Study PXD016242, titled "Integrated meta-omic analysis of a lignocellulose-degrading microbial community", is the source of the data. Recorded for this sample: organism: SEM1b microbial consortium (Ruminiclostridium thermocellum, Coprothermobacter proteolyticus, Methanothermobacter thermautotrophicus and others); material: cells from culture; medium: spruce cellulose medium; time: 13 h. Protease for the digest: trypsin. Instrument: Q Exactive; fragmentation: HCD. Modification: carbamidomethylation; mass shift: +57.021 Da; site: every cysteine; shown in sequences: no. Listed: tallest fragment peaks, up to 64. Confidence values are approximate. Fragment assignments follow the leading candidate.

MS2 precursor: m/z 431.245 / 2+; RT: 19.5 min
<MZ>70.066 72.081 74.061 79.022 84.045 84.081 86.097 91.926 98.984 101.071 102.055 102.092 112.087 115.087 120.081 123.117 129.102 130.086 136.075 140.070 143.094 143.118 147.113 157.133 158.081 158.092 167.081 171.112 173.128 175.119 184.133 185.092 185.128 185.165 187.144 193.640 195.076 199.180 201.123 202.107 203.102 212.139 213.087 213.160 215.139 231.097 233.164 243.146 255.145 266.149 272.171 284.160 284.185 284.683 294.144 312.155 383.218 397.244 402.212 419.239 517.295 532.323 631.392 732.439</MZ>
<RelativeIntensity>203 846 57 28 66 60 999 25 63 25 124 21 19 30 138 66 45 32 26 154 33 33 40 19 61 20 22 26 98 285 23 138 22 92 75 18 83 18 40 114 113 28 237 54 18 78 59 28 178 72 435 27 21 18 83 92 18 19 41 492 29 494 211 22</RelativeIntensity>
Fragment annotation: 175.119 y1+ | 272.171 y2+ | 419.239 y3+ | 532.323 y4+ | 631.392 y5+ | 732.439 y6+ | 231.097 b2+ | 158.092 y1-NH3+ | 255.145 y2-NH3+ | 402.212 y3-NH3+ | 213.087 b2-H2O+ | 312.155 b3-H2O+ | 102.055 a1+ | 203.102 a2+ | 173.128 int(TV-CO) | 185.165 int(VL-CO) | 201.123 int(TV) | 213.160 int(VL) | 70.066 imm(P) | 72.081 imm(V) | 74.061 imm(T) | 84.045 imm(E-H2O) | 86.097 imm(L/I) | 112.087 imm(R-NH3) | 120.081 imm(F)
Proposed sequence: ETVLFPR (prob. 98%)
Molecular formula: C40H64N10O11
Calculated monoisotopic mass: 860.4756 Da
Bonds covered: 6 of 6
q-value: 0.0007